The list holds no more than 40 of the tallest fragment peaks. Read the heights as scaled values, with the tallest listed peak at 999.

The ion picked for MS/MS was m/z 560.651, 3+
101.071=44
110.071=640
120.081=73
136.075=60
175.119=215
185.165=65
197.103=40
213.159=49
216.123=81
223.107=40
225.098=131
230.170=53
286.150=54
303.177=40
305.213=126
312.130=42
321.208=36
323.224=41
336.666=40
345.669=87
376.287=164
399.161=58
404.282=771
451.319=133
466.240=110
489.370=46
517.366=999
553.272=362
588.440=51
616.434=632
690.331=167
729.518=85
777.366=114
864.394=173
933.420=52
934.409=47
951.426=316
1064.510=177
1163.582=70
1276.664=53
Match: (tmtpro)-VIVLSSSHSYQR [0.99]
Modified residues: a TMTpro tag on the N-terminus
Chemical formula: C68[13C]7H123N19[15N]2O22
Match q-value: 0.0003
From protein: Proteasome assembly chaperone 2 (PSMG2, Q969U7)
Location: 118-129
Precursor neutral mass: 1678.931 Da
Residues the ladder does not order: none
Ion assignments: Imm-Q 101.071, Imm-H 110.071, Imm-Y 136.075, y1 175.119, int(IV-CO) 185.165, int(SH-CO) 197.103, int(IV) 213.159, int(SH) 225.098, y2-NH3 286.150, y2 303.177, whole tag 305.213, int(SSH) 312.130, y5-H2O++ 336.666, y5++ 345.669, a1 376.287, int(SSSH) 399.161, b1 404.282, y3 466.240, a2 489.370, b2 517.366, y4 553.272, a3 588.440, b3 616.434, y5 690.331, b4 729.518, y6 777.366, y7 864.394, y8-H2O 933.420, y8 951.426, y9 1064.510, y10 1163.582, y11 1276.664

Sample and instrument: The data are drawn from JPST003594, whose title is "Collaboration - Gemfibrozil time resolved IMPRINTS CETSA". The material is from Homo sapiens. PC3 cells treated with gemfibrozil or DMSO, heat-challenged at several temperatures, soluble proteins digested, TMT16 labelled and pooled per temperature, fractionated offline, analysed on a Q Exactive. Conditions of this sample: strain: PC3; fraction: 18. The digestion used trypsin. For these measurements the instrument was Q Exactive and fragmentation was done by HCD.